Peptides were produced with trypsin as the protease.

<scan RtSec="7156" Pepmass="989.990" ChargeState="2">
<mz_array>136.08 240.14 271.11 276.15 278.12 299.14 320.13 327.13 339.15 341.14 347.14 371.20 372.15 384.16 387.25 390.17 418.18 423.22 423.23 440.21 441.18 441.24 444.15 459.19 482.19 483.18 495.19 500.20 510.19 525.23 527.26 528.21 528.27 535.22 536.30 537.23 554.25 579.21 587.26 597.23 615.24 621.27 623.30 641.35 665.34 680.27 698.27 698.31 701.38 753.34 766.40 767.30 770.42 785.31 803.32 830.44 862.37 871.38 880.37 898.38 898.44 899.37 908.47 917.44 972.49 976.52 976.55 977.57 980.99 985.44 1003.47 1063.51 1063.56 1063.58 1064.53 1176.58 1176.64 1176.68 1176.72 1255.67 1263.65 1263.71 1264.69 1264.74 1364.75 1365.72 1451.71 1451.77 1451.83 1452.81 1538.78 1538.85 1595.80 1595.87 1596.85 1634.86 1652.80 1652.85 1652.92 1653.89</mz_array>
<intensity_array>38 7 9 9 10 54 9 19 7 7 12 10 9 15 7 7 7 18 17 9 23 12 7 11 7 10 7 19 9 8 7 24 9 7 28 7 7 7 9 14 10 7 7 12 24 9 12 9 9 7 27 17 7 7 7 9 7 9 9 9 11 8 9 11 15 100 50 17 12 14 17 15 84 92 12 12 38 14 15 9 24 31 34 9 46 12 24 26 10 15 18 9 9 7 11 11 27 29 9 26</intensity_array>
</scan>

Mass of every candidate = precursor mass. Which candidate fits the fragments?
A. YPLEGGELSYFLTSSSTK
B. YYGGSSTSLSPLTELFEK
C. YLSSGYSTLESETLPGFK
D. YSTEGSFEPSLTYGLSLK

Best fit: B

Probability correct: 0.99
Fragment annotation: 136.08 Imm-Y | 276.15 y2+ | 299.14 a2+ | 327.13 b2+ | 384.16 b3+ | 423.22 y3+ | 441.18 b4+ | 510.19 b5-H2O+ | 528.21 b5+ | 536.30 y4+ | 597.23 b6-H2O+ | 615.24 b6+ | 665.34 y5+ | 698.27 b7-H2O+ | 701.38 PLTELF internal | 766.40 y6+ | 785.31 b8-H2O+ | 803.32 b8+ | 898.38 b9-H2O+ | 908.47 y17++ | 976.52 y8+ | 980.99 precursor-H2O++ | 985.44 b10-H2O+ | 1063.56 y9+ | 1176.64 y10+ | 1364.75 y12+ | 1451.77 y13+ | 1538.78 y14+ | 1595.80 y15+ | 1652.85 y16+